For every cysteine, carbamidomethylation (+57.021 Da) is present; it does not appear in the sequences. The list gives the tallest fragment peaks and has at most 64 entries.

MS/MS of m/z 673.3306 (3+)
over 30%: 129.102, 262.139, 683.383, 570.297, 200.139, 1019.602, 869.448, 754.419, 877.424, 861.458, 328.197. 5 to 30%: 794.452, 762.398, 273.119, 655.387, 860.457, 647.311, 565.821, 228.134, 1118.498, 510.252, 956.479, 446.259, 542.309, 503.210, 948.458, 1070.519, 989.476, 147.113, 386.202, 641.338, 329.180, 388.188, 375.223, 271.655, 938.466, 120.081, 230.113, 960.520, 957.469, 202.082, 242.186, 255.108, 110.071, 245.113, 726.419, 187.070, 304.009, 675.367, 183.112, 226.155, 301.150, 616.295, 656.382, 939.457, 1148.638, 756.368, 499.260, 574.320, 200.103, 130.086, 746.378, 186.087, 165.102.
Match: LDRNAIADSNADSTQAIKD [almost certain, 99%]
Chemical formula: C81H136N26O34
Calculated mass: 2016.9712 Da
Share of listed intensity explained: 45%
Bond coverage: 14 of 18
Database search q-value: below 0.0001
From protein: Glutamate--tRNA ligase (gltX, A0AAI8QG78)
Position in protein: 442-460
Species: Helicobacter cinaedi
Residues whose order the peaks leave open: L1-N4, K18-D19
Identified fragments: y2-NH3 = 245.11, int. SNA-H2O = 255.11, y2 = 262.14, int. SNA = 273.12, int. TQA = 301.15, y6-H2O 2+ = 329.18, y3 = 375.22, y4 = 446.26, b4 = 499.26, b5 = 570.30, y5 = 574.32, a6 = 655.39, y6 = 675.37, b6 = 683.38, a7 = 726.42, b7 = 754.42, y7 = 762.40, b8 = 869.45, y8 = 877.42, b9-H2O = 938.47, b9-NH3 = 939.46, y9 = 948.46, b9 = 956.48, b10 = 1070.52

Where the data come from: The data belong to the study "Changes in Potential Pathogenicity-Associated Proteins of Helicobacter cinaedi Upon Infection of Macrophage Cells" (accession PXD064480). The sample was obtained from Helicobacter cinaedi CCUG 18818 = ATCC BAA-847. Experimental condition: strain: ATCC BAA-847. The digestion used trypsin. These spectra were measured on Q Exactive HF.